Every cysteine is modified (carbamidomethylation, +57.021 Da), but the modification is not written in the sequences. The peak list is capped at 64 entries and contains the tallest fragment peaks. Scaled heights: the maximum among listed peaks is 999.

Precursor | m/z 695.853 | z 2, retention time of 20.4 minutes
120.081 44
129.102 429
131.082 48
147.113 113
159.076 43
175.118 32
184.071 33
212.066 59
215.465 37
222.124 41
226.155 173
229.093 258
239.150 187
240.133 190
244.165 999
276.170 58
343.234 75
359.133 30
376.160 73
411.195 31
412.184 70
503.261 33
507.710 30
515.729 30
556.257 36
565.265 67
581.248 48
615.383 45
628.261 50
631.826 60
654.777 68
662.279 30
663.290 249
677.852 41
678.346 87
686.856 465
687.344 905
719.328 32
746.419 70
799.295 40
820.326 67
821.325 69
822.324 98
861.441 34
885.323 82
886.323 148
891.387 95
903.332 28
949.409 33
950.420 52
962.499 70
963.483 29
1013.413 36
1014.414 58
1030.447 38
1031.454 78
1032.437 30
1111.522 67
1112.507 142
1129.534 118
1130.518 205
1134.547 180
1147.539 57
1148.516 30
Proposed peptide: QKGDTDMGSKVPK 0.99
PTMs: none
Formula: C57H99N17O21S
Monoisotopic mass: 1389.6922 Da
Intensity explained: 65%
Bond coverage: 9 of 12
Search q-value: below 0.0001
From protein: Manganese stabilising protein (PsbO, D8LG03)
Taxon: Ectocarpus siliculosus
Observed mass: 1389.691 Da
Order taken from the database: G3-D4, G8-K10
Peak annotations:
244.165  y2+
687.344  parent-NH3++
686.856  parent-H2O++
129.102  y1-H2O+
1130.518  b11-NH3+
240.133  b2-NH3+
239.150  b2-H2O+
1134.547  y11+
226.155  y2-H2O+
1129.534  b11-H2O+
147.113  y1+
1031.454  b10-NH3+
343.234  y3+
412.184  b4-NH3+
746.419  y7+
962.499  y9+
565.265  b11-H2O++
631.826  y12++
1147.539  b11+
628.261  b6-NH3+
615.383  y6+
1030.447  b10-H2O+
861.441  y8+
411.195  b4-H2O+
515.729  b10-H2O++

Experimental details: Origin (species): Ectocarpus siliculosus. The proteins had been digested by trypsin. Instrument: Q Exactive HF-X (fragmentation by HCD).